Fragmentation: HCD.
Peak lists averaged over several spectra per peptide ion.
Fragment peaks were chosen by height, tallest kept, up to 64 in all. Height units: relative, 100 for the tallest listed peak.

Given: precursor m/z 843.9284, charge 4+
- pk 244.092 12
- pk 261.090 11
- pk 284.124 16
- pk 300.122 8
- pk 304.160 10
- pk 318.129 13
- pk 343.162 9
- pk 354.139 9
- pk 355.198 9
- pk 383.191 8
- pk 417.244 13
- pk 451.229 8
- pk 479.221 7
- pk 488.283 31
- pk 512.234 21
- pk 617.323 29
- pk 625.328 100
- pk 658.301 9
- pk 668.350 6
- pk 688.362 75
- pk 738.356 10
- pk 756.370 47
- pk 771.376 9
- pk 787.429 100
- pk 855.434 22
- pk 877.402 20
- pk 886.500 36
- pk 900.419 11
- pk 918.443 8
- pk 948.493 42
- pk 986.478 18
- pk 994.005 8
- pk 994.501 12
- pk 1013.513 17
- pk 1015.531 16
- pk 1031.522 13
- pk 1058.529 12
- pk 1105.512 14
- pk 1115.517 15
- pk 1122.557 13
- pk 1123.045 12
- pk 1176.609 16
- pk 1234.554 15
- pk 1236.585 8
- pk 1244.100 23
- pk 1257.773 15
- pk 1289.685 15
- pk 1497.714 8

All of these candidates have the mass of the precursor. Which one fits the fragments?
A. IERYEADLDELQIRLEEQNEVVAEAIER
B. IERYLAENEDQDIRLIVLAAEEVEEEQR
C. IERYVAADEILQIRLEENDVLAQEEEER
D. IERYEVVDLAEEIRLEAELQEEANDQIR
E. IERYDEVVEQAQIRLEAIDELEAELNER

Selected: A, IERYEADLDELQIRLEEQNEVVAEAIER.

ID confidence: high
Peak labels: internal NE (244.092), y2 (304.160), internal NEV (343.162), y3 (417.244), y4 (488.283), y5 (617.323), y6 (688.362), b12(2+) (738.356), y7 (787.429), b7 (877.402), y8 (886.500), b16(2+) (994.005), b16(2+) isotope (994.501), y9 (1015.531), b17(2+) (1058.529), b9 (1105.512), b18(2+) (1122.557), b18(2+) isotope (1123.045), b10 (1234.554), b20(2+) (1244.100), y13-H2O (1497.714)